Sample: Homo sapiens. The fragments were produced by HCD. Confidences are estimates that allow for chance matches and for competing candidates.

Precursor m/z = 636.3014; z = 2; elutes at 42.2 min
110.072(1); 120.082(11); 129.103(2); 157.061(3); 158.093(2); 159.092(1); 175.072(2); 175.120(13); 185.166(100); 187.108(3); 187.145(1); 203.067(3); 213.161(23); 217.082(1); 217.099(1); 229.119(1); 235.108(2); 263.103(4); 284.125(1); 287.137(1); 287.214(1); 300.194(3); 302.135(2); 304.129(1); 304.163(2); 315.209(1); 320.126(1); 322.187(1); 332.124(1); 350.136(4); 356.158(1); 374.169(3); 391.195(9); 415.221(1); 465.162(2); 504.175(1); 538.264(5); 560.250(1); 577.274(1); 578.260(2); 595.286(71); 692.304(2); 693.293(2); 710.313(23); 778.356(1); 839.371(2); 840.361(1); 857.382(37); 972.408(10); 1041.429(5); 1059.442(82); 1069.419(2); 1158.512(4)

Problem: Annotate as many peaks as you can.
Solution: [(175.120, "y1 +R"), (304.163, "y2 +E"), (391.195, "y3 +S"), (538.264, "y4 +F"), (595.286, "y5 +G"), (710.313, "y6 +D"), (857.382, "y7 +F"), (972.408, "y8 +D"), (1059.442, "y9 +S"), (1158.512, "y10 +V"), (213.161, "b2 +LV"), (300.194, "b3 +S"), (415.221, "b4 +D"), (158.093, "y1-NH3"), (287.137, "y2-NH3"), (374.169, "y3-NH3"), (577.274, "y5-H2O"), (578.260, "y5-NH3"), (692.304, "y6-H2O"), (693.293, "y6-NH3"), (839.371, "y7-H2O"), (840.361, "y7-NH3"), (1041.429, "y9-H2O"), (185.166, "a2"), (175.072, "internal-SD-CO"), (187.108, "internal-VS"), (203.067, "internal-SD"), (217.082, "internal-SE"), (217.099, "internal-FS-H2O"), (235.108, "internal-FS"), (263.103, "internal-DF"), (284.125, "internal-VSD-H2O"), (302.135, "internal-VSD"), (320.126, "internal-FDG"), (332.124, "internal-SDF-H2O"), (350.136, "internal-SDF"), (465.162, "internal-SDFD"), (120.082, "immonium F")]

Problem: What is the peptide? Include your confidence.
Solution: LVSDFDGFSER
How sure: firm